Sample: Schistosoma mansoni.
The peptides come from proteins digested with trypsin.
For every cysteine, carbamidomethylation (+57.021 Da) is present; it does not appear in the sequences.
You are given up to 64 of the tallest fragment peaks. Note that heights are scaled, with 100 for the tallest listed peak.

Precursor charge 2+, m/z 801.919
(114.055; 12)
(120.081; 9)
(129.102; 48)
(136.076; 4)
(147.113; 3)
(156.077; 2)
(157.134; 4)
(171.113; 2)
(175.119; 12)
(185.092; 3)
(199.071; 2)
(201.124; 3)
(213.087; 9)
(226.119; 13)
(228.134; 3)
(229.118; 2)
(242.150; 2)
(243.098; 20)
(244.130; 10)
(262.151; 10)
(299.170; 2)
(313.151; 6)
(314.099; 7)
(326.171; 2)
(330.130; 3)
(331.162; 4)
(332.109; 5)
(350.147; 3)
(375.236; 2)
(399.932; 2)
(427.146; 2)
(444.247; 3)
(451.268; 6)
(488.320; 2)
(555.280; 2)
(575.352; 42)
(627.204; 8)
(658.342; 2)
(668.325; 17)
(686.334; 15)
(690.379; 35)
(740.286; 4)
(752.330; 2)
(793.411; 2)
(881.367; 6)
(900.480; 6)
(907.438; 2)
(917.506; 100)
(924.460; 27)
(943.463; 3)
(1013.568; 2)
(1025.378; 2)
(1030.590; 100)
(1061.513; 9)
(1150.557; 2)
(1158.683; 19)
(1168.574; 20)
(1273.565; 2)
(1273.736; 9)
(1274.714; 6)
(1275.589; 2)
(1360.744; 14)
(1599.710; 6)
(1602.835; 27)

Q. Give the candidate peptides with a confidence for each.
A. [Acetyl]-AESDKLNIDSLISR
Conf.: high

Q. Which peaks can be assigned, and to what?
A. 175.119 y1, 262.151 y2, 375.236 y3, 488.320 y4, 575.352 y5, 690.379 y6, 917.506 y8, 1030.590 y9, 1158.683 y10, 1360.744 y12, 114.055 b1, 243.098 b2, 330.130 b3, 686.334 b6, 900.480 y8-NH3, 1013.568 y9-NH3, 427.146 b4-H2O, 668.325 b6-H2O, 658.342 a6, 793.411 precursor-NH3^2, 1602.835 precursor, 201.124 internal SL, 228.134 internal LN, 229.118 internal ID, 244.130 internal DK, 313.151 internal SDK-H2O, 314.099 internal ESD-H2O, 331.162 internal SDK, 332.109 internal ESD, 444.247 internal SDKL
Looks chimeric with: DSDGDHIPDHIDTDDDNDGIPDLQDPDHPNFDYLR (5+, m/z 801.54): 451.268 y3, 627.204 b6, 740.286 b7, 924.460 y7, 1061.513 y8